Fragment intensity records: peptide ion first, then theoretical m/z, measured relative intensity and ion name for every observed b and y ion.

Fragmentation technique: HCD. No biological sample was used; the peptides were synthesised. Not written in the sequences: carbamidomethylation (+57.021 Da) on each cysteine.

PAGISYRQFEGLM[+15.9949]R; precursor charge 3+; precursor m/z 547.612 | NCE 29
{736.869, 100} (y12^2)
{772.388, 91} (y13^2)
{651.817, 33} (y10^2)
{169.097, 19} (b2)
{226.119, 9} (b3)
{708.359, 6} (y11^2)
{492.260, 4} (y4)
{608.301, 4} (y9^2)
{175.119, 3} (y1)
{339.203, 3} (b4)
{575.288, 2} (b10^2)
{621.302, 2} (y5)
{768.371, 1} (y6)
{896.429, 1} (y7)

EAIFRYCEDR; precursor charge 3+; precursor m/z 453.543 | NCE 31
{523.230, 100} (y7^2)
{579.772, 29} (y8^2)
{449.695, 25} (y6^2)
{175.119, 14} (y1)
{290.146, 11} (y2)
{742.282, 10} (y5)
{615.290, 6} (y9^2)
{419.188, 5} (y3)
{579.219, 5} (y4)
{201.087, 2} (b2)

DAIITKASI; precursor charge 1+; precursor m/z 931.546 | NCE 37
{300.155, 100} (b3)
{187.071, 39} (b2)
{418.266, 14} (y4)
{713.419, 12} (b7)
{413.239, 11} (b4)
{519.314, 7} (y5)
{514.287, 6} (b5)
{219.134, 3} (y2)
{132.102, 1} (y1)
{800.451, 1} (b8)

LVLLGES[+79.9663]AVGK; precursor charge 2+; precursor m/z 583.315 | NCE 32
{213.160, 100} (b2)
{727.302, 66} (y7)
{953.470, 48} (y9)
{326.244, 42} (b3)
{840.386, 37} (y8)
{204.134, 11} (y2)
{374.240, 8} (y4)
{303.203, 7} (y3)
{477.239, 7} (y9^2)
{420.697, 6} (y8^2)
{147.113, 5} (y1)
{1052.539, 4} (y10)
{541.238, 3} (y5)

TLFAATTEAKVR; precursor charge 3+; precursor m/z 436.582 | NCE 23
{547.304, 100} (y10^2)
{473.769, 22} (y9^2)
{215.139, 18} (b2)
{438.251, 16} (y8^2)
{402.732, 5} (y7^2)
{703.410, 4} (y6)
{804.457, 4} (y7)
{875.495, 4} (y8)
{603.846, 3} (y11^2)
{362.207, 2} (b3)
{473.319, 2} (y4)
{602.362, 2} (y5)

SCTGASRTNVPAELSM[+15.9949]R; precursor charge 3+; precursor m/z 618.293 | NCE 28
{803.404, 100} (y15^2)
{410.205, 66} (y7^2)
{819.403, 56} (y7)
{752.880, 48} (y14^2)
{1034.468, 26} (b10)
{248.070, 25} (b2)
{651.313, 12} (y5)
{722.350, 12} (y6)
{517.738, 10} (b10^2)
{935.400, 10} (b9)
{688.851, 9} (y12^2)
{468.204, 8} (b9^2)
{724.370, 8} (y13^2)
{522.270, 7} (y4)
{349.118, 5} (b3)
{409.186, 5} (y3)
{175.119, 2} (y1)
{459.739, 2} (y8^2)
{566.264, 2} (b11^2)
{645.335, 2} (y11^2)

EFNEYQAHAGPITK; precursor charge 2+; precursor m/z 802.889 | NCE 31
{248.160, 100} (y2)
{794.452, 98} (y8)
{723.415, 95} (y7)
{515.319, 93} (y5)
{1085.574, 92} (y10)
{586.356, 89} (y6)
{922.510, 71} (y9)
{664.833, 43} (y12^2)
{391.161, 41} (b3)
{1328.659, 37} (y12)
{277.118, 36} (b2)
{458.297, 35} (y4)
{1214.616, 34} (y11)
{147.113, 31} (y1)
{520.204, 31} (b4)
{543.291, 26} (y10^2)
{738.367, 19} (y13^2)
{1147.480, 19} (b10)
{1090.459, 17} (b9)
{1019.422, 16} (b8)
{607.812, 13} (y11^2)
{1357.617, 12} (b12)
{683.267, 10} (b5)
{882.363, 8} (b7)
{361.245, 7} (y3)
{811.326, 5} (b6)
{362.211, 4} (y7^2)
{461.759, 3} (y9^2)
{1244.533, 3} (b11)
{1458.665, 3} (b13)
{397.730, 2} (y8^2)
{574.244, 2} (b10^2)

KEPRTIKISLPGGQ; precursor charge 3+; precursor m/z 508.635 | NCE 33
{147.076, 100} (y1)
{358.172, 50} (y4)
{204.098, 29} (y2)
{583.866, 26} (b10^2)
{633.880, 15} (y12^2)
{689.414, 15} (b13^2)
{261.119, 9} (y3)
{660.904, 9} (b12^2)
{558.288, 6} (y6)
{258.145, 5} (b2)
{483.808, 5} (b8^2)
{725.430, 4} (b6)
{427.266, 3} (b7^2)
{471.256, 3} (y5)
{853.525, 1} (b7)

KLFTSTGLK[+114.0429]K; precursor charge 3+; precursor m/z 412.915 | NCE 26
{559.356, 100} (y4)
{502.335, 72} (y3)
{389.255, 59} (b3)
{577.334, 32} (b5)
{251.671, 26} (y3^2)
{490.302, 26} (b4)
{660.404, 25} (y5)
{330.706, 15} (y5^2)
{735.404, 14} (b7)
{147.113, 10} (y1)
{242.186, 9} (b2)
{747.436, 9} (y6)
{280.182, 8} (y4^2)
{848.488, 8} (b8)
{678.382, 5} (b6)
{498.280, 4} (y8^2)
{374.222, 3} (y6^2)
{424.747, 2} (b8^2)
{545.816, 2} (b9^2)
{554.822, 1} (y9^2)

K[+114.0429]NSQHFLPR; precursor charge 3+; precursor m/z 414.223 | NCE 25
{499.762, 100} (y8^2)
{532.324, 88} (y4)
{442.741, 75} (y7^2)
{385.256, 49} (y3)
{272.172, 32} (y2)
{335.195, 32} (y5^2)
{669.383, 23} (y5)
{355.172, 11} (b5^2)
{572.279, 11} (b4)
{175.119, 9} (y1)
{884.474, 8} (y7)
{998.517, 8} (y8)
{428.707, 5} (b6^2)
{709.338, 4} (b5)
{266.666, 3} (y4^2)

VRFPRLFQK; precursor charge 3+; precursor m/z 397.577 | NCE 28
{522.809, 100} (b8^2)
{458.779, 88} (b7^2)
{328.703, 30} (b5^2)
{147.113, 28} (y1)
{385.245, 22} (b6^2)
{468.277, 9} (y7^2)
{500.298, 9} (b4)
{256.177, 7} (b2)
{403.245, 6} (b3)
{535.324, 4} (y4)
{422.240, 3} (y3)
{275.171, 2} (y2)
{394.742, 2} (y6^2)
{788.478, 1} (y6)
{916.552, 1} (b7)

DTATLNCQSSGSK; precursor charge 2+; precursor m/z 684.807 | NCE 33
{867.362, 100} (y8)
{980.447, 57} (y9)
{1081.494, 42} (y10)
{753.320, 41} (y7)
{217.082, 28} (b2)
{465.230, 25} (y5)
{389.167, 18} (b4)
{1152.531, 15} (y11)
{378.198, 13} (y4)
{593.289, 13} (y6)
{288.119, 12} (b3)
{291.166, 10} (y3)
{147.113, 7} (y1)
{434.185, 5} (y8^2)
{490.727, 4} (y9^2)

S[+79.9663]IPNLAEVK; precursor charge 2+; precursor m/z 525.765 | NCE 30
{385.724, 100} (y7^2)
{770.441, 71} (y7)
{673.388, 9} (y6)
{246.181, 7} (y2)
{559.345, 5} (y5)
{446.261, 4} (y4)
{147.113, 2} (y1)
{281.090, 2} (b2)
{375.224, 1} (y3)